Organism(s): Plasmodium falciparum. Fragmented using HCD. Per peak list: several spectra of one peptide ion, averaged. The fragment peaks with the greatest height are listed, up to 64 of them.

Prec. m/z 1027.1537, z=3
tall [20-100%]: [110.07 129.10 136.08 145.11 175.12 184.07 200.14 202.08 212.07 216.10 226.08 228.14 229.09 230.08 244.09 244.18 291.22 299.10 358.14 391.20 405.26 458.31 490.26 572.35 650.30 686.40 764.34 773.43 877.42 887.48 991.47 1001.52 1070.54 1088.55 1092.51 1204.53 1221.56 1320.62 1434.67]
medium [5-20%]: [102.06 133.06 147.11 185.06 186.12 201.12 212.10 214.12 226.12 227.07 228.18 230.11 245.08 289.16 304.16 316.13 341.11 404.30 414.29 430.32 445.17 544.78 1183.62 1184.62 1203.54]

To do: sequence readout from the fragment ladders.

Precursor at m/z 1027.1537 and 3+, hence neutral mass 3078.439 Da.

y series, C-terminal end first, starting from the mass of water plus a proton (19.018):
y1 175.12: +156.10 = R
y2 304.16: +129.04 = E
y3 391.20: +87.04 = S
y4 490.26: +99.06 = V
y? 650.30: +160.04 = a mass that would fit C + G
y? 764.34: +114.04 = N
y? 877.42: +113.08 = L/I
y? 991.47: +114.05 = N
y? 1092.51: +101.04 = T
y? 1221.56: +129.05 = E
y? 1320.62: +99.06 = V
y? 1434.67: +114.05 = N
Step from the final y ion to the whole peptide (MH+): 1644.78 = a stretch that the mass alone does not identify

b series, read from the N-terminus, beginning at a proton (1.007):
b1 244.18: +243.17 = V with the terminal +144.10
b3 458.31: +214.13 = a mass that would fit L/I + T
b4 572.35: +114.04 = N
b5 686.40: +114.05 = N
b6 773.43: +87.03 = S
b7 887.48: +114.05 = N
b8 1001.52: +114.04 = N
b9 1088.55: +87.03 = S

From b 1088.55, y 1434.67 and the neutral mass: 557.23 = a stretch that the mass alone does not identify

From these steps alone: [iTRAQ4plex]-V<214.13>NNSNNS<557.23>NVETNLN<160.04>VSER. L stands for leucine or isoleucine, which have the same mass.

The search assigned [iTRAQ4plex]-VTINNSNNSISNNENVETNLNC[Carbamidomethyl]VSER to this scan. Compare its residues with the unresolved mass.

TI weighs 214.132, for the gap of 214.13.
ISNNE weighs 557.245, for the gap of 557.23.
C[Carbamidomethyl] weighs 160.031, for the gap of 160.04.
Its calculated mass is 3078.439 Da, and the precursor gives 3078.439.

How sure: 99%
Ion assignments:
- y10, 1221.56
- y9, 1092.51
- y3, 391.20
- y1, 175.12
- y6, 764.34
- internal NN, 229.09
- internal NE, 244.09
- b4, 572.35
- b3, 458.31
- tag ion, 145.11
- y8, 991.47
- b5, 686.40
- internal IN, 228.14
- internal NS, 202.08
- y5, 650.30
- internal TN, 216.10
- y7, 877.42
- b9, 1088.55
- b9-H2O, 1070.54
- internal NE-H2O, 226.08
- internal NS-H2O, 184.07
- b6, 773.43
- b7, 887.48
- y11, 1320.62
- internal NNE, 358.14
- b8, 1001.52
- y4, 490.26
- y10-NH3, 1204.53
- internal IN-CO, 200.14
- b1, 244.18
- y12, 1434.67
- b10-NH3, 1184.62
- b10-H2O, 1183.62
- y10-H2O, 1203.54
- internal NV-CO, 186.12
- internal NNS, 316.13
- immonium E, 102.06
- internal SI, 201.12
- internal NV, 214.12
- a3, 430.32
- internal SNNE, 445.17
- y2, 304.16